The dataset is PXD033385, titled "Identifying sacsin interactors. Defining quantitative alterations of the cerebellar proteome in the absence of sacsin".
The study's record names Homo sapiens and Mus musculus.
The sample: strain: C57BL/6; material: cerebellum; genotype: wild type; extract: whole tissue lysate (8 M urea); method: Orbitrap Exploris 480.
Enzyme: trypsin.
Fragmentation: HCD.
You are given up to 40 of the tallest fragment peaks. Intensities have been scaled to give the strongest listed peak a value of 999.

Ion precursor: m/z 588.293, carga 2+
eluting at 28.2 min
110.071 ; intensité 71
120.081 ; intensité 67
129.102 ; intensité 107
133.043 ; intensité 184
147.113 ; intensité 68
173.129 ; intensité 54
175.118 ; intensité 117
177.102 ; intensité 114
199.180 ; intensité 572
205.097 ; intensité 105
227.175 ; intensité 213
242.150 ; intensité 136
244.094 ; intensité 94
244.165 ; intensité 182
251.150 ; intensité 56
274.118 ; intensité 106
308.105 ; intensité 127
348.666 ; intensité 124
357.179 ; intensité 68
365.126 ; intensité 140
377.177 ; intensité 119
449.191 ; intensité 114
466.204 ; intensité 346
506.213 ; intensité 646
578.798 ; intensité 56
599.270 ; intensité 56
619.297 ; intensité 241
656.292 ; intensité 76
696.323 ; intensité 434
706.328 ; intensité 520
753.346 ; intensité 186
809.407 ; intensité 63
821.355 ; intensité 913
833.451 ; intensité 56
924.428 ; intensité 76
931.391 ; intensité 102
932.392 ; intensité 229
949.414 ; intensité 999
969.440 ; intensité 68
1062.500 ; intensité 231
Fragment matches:
mz,ion
175.12,y1 +R
449.19,y4 +GNC
506.21,y5 +G
619.30,y6 +L
706.33,y7 +S
821.36,y8 +D
949.41,y9 +Q
1062.50,y10 +L
227.18,b2 +IL
932.39,y9-NH3
466.20,y9-H2O²⁺
199.18,a2
242.15,int(LQ)
244.09,int(QD)
Possible identities:
- ILQDSLGGNCR | 99%
Formula: C47H82N16O17S
Monoisotopic mass: 1174.5765 Da
Share of listed intensity explained: 65%
Bond coverage: 8 of 10
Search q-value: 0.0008